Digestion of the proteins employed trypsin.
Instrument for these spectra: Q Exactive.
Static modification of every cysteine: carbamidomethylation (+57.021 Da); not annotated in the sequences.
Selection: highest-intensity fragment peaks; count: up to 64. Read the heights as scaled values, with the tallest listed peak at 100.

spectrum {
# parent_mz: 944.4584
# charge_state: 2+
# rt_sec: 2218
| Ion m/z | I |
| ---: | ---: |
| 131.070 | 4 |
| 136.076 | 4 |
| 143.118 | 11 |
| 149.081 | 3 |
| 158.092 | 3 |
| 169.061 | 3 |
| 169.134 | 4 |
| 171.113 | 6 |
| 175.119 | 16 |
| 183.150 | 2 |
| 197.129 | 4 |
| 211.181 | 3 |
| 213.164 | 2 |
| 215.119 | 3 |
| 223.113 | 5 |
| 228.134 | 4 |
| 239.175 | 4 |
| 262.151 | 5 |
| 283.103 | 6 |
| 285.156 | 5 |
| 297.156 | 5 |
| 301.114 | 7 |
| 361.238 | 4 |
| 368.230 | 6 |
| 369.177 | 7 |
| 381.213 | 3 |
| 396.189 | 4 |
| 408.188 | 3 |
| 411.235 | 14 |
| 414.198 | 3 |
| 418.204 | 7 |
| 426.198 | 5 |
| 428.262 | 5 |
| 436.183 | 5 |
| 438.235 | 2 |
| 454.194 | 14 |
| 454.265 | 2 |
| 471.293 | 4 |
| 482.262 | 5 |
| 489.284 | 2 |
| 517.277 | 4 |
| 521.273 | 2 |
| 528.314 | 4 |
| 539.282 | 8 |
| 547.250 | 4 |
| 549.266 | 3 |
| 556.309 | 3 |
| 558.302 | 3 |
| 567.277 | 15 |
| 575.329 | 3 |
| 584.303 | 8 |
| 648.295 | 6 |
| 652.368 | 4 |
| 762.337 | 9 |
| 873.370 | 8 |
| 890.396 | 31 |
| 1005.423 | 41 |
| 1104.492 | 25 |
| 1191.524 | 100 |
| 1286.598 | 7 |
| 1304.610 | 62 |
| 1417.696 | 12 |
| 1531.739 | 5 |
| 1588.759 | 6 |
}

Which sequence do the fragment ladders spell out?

The precursor has m/z 944.4584 and charge 2+, which gives a neutral mass of 1886.902 Da.

The y-ion series, read from the C-terminus, with a start of 19.018 (water plus a proton):
y1 175.119: +156.101 = R
y3 418.204: +243.085 = a gap (could be D + Q, or E + N, or G + W, in either order)
y4 547.250: +129.046 = E
y5 648.295: +101.045 = T
y6 762.337: +114.042 = N
y7 890.396: +128.059 = Q
y8 1005.423: +115.027 = D
y9 1104.492: +99.069 = V
y10 1191.524: +87.032 = S
y11 1304.610: +113.086 = L/I
y12 1417.696: +113.086 = L/I
y13 1531.739: +114.043 = N
y14 1588.759: +57.020 = G
Last y ion to MH+: 299.15 = a gap (could be L/I + W, in either order)

In the b series, reading runs from the N-terminus and begins at a proton (1.007):
b2 171.113: +170.106 = a gap (could be A + V, or G + L/I, in either order)
b 584.303: +413.190 = a gap, not read here

From b 171.113, y 1588.759 and the neutral mass: 129.04 = E

These singly charged ions give only part of the sequence: <170.106>EGNLLSVDQNTE<243.085>R. I and L are not distinguished.

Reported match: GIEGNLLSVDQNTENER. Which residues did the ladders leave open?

GI accounts for the 170.106 gap (calc. 170.106).
NE accounts for the 243.085 gap (calc. 243.086).
Peptide mass: 1886.897 Da (calculated).

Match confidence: 0.99
Identified fragments:
a2: 143.12
y1-NH3: 158.09
b2: 171.11
y1: 175.12
NL internal: 228.13
EGN-H2O internal: 283.10
GNL internal: 285.16
EGN internal: 301.11
IEGN internal: 414.20
y3: 418.20
b5-NH3: 454.19
y4: 547.25
a6: 556.31
b6-NH3: 567.28
b6: 584.30
y5: 648.30
y6: 762.34
y7-NH3: 873.37
y7: 890.40
y8: 1005.42
y9: 1104.49
y10: 1191.52
y11-H2O: 1286.60
y11: 1304.61
y12: 1417.70
y13: 1531.74
y14: 1588.76